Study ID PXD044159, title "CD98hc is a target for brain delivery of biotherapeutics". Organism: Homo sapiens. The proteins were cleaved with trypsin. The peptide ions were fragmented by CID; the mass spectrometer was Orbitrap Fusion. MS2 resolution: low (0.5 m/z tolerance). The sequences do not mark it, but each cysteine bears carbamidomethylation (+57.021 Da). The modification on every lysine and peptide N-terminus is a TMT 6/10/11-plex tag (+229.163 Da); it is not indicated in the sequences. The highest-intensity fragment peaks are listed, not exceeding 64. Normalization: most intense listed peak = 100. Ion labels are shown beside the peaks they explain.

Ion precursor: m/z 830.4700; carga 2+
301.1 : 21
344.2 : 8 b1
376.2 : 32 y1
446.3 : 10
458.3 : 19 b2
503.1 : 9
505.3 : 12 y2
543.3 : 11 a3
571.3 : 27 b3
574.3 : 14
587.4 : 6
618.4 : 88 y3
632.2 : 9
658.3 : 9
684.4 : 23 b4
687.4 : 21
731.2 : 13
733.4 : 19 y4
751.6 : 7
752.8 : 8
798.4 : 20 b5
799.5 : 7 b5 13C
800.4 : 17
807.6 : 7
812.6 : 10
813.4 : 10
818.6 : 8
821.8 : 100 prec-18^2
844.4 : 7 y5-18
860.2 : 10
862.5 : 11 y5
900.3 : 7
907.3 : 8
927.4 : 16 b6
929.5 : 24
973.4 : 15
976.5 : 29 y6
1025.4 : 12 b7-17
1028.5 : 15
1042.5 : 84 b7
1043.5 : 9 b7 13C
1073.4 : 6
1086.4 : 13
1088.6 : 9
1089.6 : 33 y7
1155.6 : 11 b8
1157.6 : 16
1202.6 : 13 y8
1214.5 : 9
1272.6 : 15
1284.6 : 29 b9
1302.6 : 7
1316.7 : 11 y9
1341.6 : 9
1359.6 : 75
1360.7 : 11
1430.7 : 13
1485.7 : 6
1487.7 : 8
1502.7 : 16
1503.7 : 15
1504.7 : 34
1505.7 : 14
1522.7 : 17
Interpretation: NNLLNEDLEK, 0.99
Mods: only the fixed ones | Chemical formula: C66[13C]8H124N16[15N]2O24 | Monoisotopic mass: 1658.9245 Da | Explained intensity: 53% | Cleavages seen: 9 of 9 | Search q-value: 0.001 | Protein: Protein kinase C and casein kinase substrate in neurons protein 1 (PACSIN1, Q9BY11) | Location: 103-112 | Protein's organism: Homo sapiens | Precursor neutral mass: 1658.925 Da